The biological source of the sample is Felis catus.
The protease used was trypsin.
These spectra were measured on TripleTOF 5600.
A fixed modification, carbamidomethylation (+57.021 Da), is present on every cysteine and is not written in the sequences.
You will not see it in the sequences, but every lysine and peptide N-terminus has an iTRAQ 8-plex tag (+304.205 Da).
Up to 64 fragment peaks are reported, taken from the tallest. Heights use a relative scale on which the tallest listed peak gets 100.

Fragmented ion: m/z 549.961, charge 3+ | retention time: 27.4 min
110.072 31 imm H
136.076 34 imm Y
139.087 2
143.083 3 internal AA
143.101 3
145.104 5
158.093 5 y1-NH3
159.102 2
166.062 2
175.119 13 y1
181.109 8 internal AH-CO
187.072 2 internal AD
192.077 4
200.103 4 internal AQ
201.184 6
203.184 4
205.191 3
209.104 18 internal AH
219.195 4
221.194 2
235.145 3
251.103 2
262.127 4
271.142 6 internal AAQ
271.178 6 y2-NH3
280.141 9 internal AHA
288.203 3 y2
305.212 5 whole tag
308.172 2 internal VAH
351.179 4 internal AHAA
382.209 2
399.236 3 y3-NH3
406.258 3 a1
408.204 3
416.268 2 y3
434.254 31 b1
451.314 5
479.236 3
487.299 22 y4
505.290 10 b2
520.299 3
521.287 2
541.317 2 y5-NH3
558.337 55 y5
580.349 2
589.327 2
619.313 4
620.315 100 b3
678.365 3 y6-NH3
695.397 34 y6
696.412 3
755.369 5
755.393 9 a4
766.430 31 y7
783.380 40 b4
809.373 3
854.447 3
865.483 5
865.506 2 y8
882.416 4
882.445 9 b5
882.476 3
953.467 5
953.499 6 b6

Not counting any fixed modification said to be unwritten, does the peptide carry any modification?
Modifications to report: none.

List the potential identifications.
EADYVAHAAQLR
Conf.: high

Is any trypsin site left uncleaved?
No missed cleavages.

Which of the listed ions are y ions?
y1, y2, y3, y4, y5, y6, y7 and y8.

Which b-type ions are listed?
b1, b2, b3, b4, b5 and b6.